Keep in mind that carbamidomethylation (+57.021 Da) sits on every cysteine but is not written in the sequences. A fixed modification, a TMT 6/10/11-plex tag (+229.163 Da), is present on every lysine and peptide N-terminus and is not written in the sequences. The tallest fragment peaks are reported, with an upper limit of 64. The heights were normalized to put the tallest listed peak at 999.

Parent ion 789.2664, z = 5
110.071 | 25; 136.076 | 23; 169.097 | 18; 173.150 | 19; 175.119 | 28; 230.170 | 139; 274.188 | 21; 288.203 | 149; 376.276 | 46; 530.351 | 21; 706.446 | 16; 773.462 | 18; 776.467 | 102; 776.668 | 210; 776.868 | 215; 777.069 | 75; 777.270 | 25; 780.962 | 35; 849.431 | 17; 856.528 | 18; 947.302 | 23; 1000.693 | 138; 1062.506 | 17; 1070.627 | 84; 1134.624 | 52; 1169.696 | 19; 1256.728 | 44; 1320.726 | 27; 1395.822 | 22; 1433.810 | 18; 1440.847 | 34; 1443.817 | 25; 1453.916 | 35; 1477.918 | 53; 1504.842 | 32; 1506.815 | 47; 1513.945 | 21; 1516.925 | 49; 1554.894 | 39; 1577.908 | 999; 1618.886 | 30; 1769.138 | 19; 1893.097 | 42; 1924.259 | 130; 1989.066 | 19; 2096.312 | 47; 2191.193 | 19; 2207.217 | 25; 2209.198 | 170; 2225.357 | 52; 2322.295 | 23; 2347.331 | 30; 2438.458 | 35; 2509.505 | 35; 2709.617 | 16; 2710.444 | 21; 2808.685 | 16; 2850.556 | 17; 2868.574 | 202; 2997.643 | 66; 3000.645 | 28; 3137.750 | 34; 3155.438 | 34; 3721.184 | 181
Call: M(+15.99)KGEVDVSLANVEGDLKGPALDIKGPK (prob. 0.99)
Molecular formula: C161[13C]20H306N37[15N]5O51S
Monoisotopic mass: 3941.2886 Da
Error: +1.8 ppm
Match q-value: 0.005
Organism: Homo sapiens
Observed mass: 3941.296 Da
Residues the ladder does not order: M1-D6, G14-D15, L16-K17, G18-D22, I23-K24, G25-P26
Matched peaks: tag ion 230.17 | y1 376.28 | y3 530.35 | precursor-64^5+ 776.47 | precursor-64^5+ isotope 776.67 | precursor-64^5+ 2nd isotope 776.87 | precursor-64^5+ 3rd isotope 777.07 | b4-64 856.53 | y5 1000.69 | b6-64 1070.63 | b6 1134.62 | b7-64 1169.70 | b8-64 1256.73 | b8 1320.73 | b9 1433.81 | b10-64 1440.85 | y10 1453.92 | b10 1504.84 | b11-64 1554.89 | b11 1618.89 | y12 1924.26 | y14 2096.31 | y15 2225.36 | y17 2438.46 | y18 2509.51 | y20 2709.62 | y21 2808.69

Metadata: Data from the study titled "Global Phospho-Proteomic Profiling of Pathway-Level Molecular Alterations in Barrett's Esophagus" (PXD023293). Sample: Homo sapiens. The sample: material: esophageal biopsy; multiplexed: Barrett's esophagus, paired adjacent normal and non-Barrett's control biopsies. Cleavage enzyme: trypsin. Acquired on Q Exactive HF-X. Multiply charged fragments may be listed at their singly charged m/z, since the data were charge-deconvoluted.